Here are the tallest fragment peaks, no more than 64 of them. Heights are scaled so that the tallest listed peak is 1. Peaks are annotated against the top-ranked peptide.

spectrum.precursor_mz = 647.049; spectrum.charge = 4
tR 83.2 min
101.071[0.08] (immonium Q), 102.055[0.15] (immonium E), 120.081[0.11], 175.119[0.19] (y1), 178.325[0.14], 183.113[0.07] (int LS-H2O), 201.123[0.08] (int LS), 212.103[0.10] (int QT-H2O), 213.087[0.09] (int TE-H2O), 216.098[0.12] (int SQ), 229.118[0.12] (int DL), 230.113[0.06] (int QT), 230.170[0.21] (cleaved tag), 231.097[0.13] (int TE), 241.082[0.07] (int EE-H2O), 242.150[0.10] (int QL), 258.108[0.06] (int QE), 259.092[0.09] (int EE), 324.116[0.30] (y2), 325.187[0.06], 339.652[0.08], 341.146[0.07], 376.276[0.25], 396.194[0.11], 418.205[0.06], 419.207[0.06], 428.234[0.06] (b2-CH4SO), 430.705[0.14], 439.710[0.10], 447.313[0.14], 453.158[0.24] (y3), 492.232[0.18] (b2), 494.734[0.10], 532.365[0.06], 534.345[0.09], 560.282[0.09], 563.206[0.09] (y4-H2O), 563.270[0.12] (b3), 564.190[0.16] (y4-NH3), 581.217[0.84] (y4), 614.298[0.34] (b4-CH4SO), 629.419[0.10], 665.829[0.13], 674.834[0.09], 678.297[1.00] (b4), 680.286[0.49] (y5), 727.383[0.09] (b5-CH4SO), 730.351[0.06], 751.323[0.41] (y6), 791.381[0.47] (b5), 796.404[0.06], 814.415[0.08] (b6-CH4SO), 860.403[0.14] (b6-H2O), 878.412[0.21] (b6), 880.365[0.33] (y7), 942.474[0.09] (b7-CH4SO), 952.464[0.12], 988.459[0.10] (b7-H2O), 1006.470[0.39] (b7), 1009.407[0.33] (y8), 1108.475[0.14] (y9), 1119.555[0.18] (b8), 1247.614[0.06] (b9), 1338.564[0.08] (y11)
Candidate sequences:
1) [TMT6plex]-M[Oxidation]DADLSQLQTEVEEAVQEC[Methylthio]R 0.99
Share of listed intensity explained: 80%
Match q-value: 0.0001
Protein: Myosin-7 (Myh7, Q91Z83)
Organism: Mus musculus
Neutral mass: 2584.167 Da
Residues the ladder does not order: M1-D2, T10-E11

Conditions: organism=Mus musculus. Experimental condition: strain: C57BL/6J; material: quadriceps muscle; extract: TiO2 phosphopeptide enrichment (acetyl-lysine flow-through); sex: male; mixed groups: young, aged, aged + Corylin, pooled reference. The digest was prepared with trypsin. Which instrument? Orbitrap Fusion Lumos.